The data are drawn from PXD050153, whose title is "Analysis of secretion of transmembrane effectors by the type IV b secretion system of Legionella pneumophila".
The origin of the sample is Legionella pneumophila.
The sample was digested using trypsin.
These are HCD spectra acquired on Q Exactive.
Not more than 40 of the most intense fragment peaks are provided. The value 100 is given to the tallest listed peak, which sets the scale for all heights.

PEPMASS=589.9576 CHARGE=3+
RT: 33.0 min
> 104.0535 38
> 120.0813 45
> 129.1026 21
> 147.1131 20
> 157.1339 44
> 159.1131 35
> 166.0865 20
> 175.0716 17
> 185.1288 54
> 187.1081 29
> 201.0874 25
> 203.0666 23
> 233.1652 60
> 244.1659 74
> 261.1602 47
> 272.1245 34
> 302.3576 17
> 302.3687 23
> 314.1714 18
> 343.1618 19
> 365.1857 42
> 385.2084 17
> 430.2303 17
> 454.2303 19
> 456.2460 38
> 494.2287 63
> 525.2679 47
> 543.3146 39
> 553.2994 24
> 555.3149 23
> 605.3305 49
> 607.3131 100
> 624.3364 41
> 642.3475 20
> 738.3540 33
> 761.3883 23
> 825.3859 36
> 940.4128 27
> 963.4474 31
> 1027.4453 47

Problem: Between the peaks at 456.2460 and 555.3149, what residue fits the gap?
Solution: The peaks are 99.0689 apart, matching valine (V) with residue mass 99.0684.

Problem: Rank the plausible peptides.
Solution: LAEAAVSVSDSMLEM[+15.9949]AK
Est. probability: 0.99
Other contenders: none

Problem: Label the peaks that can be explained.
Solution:
| m/z | ion |
|---|---|
| 147.1131 | y1 |
| 365.1857 | y3 |
| 494.2287 | y4 |
| 607.3131 | y5 |
| 738.3540 | y6 |
| 825.3859 | y7 |
| 940.4128 | y8 |
| 1027.4453 | y9 |
| 185.1288 | b2 |
| 314.1714 | b3 |
| 385.2084 | b4 |
| 456.2460 | b5 |
| 555.3149 | b6 |
| 642.3475 | b7 |
| 129.1026 | y1-18 |
| 430.2303 | y4-64 |
| 543.3146 | y5-64 |
| 761.3883 | y7-64 |
| 963.4474 | y9-64 |
| 624.3364 | b7-18 |
| 157.1339 | a2 |
| 159.1131 | internal VS-28 |
| 175.0716 | internal SD-28 |
| 187.1081 | internal VS |
| 201.0874 | internal AE |
| 203.0666 | internal SD |
| 272.1245 | internal AEA |
| 343.1618 | internal AEAA |
| 104.0535 | immonium M |

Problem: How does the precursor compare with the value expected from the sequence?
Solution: With a calculated m/z of 589.9550, the error comes to +4.5 ppm.

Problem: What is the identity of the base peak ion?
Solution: Ion: y5. m/z: 607.3131. Corresponds to the last 5 residues (LEMAK), charge 1+.

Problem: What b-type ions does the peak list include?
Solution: b2, b3, b4, b5, b6 and b7.